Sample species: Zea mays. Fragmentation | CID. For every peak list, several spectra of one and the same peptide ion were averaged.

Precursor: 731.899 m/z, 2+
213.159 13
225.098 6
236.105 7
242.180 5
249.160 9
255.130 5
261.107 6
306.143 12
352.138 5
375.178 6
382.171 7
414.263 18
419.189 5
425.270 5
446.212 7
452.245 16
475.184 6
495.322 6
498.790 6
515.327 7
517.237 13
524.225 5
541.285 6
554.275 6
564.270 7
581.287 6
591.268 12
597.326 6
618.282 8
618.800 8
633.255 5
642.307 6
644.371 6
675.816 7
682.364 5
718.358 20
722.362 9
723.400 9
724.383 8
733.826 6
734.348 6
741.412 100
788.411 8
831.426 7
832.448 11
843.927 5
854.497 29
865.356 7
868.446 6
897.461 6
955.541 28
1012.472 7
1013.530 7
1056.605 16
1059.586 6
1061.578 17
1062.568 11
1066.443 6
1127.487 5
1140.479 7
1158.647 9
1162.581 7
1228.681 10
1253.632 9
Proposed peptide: YAATTTLPENLIR
Confidence: 99%
Modifications: none
Calculated monoisotopic mass: 1461.7827 Da
What each peak is: b3 = 306.143, y4 = 515.327, b6-18 = 591.268, y5 = 644.371, b7 = 722.362, precursor-17^2 = 723.400, y6-17 = 724.383, y6 = 741.412, y7 = 854.497, y8 = 955.541, y9 = 1056.605, y11 = 1228.681